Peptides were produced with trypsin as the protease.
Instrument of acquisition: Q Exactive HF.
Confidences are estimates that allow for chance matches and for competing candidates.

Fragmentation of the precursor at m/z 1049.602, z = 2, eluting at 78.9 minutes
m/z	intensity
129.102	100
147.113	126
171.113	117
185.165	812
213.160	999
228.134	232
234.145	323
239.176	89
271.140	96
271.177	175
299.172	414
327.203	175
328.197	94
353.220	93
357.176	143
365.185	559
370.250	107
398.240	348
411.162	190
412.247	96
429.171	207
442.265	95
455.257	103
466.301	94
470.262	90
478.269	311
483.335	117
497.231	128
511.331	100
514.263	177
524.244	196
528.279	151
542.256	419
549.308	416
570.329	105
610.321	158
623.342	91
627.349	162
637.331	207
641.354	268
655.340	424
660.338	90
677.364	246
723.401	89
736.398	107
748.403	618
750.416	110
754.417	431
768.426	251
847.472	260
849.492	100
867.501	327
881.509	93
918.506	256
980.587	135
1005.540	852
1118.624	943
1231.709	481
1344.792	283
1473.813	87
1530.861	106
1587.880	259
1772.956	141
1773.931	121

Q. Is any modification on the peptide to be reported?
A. Nope.

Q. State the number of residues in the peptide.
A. 22 amino acid residues.

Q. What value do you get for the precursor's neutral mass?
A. By the relation M = (m/z − 1.00728) × 2, M is 2097.189 Da.

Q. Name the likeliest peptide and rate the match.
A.
1. LVIGGAGGELIISAVAQAIMSK 99%

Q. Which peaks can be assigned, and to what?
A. {"147.11": "y1 +K", "234.15": "y2 +S", "365.19": "y3 +M", "478.27": "y4 +I", "549.31": "y5 +A", "677.36": "y6 +Q", "748.40": "y7 +A", "847.47": "y8 +V", "918.51": "y9 +A", "1005.54": "y10 +S", "1118.62": "y11 +I", "1231.71": "y12 +I", "1344.79": "y13 +L", "1530.86": "y15 +GE", "1587.88": "y16 +G", "1772.96": "y19 +GGA", "213.16": "b2 +LV", "754.42": "b9", "867.50": "b10 +L", "129.10": "y1-H2O", "660.34": "y6-NH3", "736.40": "b9-H2O", "185.17": "a2", "171.11": "internal-IG", "228.13": "internal-IGG", "271.14": "internal-AQA", "299.17": "internal-VAQ", "327.20": "internal-VIGG", "357.18": "internal-GGEL"}

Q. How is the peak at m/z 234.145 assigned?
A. m/z 234.145 is labelled y2, which refers to the last 2 residues (SK), charge 1+.